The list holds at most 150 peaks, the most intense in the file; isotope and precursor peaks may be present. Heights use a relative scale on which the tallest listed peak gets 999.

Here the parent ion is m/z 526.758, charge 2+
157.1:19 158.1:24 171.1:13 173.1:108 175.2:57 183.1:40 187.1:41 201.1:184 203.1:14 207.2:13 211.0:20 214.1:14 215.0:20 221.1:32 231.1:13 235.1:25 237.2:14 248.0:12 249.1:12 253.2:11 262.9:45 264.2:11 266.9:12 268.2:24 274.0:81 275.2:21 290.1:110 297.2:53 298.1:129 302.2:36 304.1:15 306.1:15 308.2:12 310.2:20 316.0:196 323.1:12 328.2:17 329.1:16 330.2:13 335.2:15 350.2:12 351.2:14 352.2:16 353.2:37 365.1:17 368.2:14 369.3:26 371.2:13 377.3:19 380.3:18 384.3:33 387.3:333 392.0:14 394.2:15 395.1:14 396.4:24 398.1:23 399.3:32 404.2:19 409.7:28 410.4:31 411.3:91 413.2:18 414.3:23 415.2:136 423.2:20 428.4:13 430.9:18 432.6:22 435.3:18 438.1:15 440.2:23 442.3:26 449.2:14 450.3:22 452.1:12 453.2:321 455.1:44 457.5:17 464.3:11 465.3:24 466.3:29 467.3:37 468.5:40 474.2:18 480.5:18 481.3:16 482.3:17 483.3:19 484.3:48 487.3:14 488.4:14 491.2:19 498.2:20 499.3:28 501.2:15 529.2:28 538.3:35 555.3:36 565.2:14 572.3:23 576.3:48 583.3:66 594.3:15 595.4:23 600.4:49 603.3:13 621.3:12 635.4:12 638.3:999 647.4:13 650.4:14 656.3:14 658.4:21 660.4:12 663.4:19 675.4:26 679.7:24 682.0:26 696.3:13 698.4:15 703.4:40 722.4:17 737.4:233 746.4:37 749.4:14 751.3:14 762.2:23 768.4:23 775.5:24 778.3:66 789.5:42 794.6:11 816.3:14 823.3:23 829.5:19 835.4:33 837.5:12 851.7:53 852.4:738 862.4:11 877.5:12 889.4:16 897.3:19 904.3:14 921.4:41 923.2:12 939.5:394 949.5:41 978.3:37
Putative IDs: {"ISDVNAYDR": "99%"}
PTMs: none | Molecular formula: C44H69N13O17 | Explained intensity: 60% | Cleavages seen: 8 of 8 | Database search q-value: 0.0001 | Precursor neutral mass: 1051.501 Da | Order taken from the database: none
Peaks accounted for: y5 638.3, y7 852.4, y8 939.5, a4 387.3, y3 453.2, y6 737.4, b3 316.0, b2 201.1, b4 415.2, b3-H2O 298.1, y2 290.1, a2 173.1, b6-NH3 583.3, y1 175.2, b6 600.4, y8-H2O 921.4, b2-H2O 183.1, b7-NH3 746.4, y7-NH3 835.4, b5 529.2, y1-NH3 158.1, a6 572.3

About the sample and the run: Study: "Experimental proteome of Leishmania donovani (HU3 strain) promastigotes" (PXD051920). Organism: Leishmania donovani. The sample: strain: HU3; material: promastigote cells; time: mid-logarithmic growth phase; medium: RPMI with 10% fetal bovine serum and hemin. Digestion: trypsin. The measurements were made on LTQ Orbitrap Velos. The fragment scans are low resolution (about ±0.5 m/z).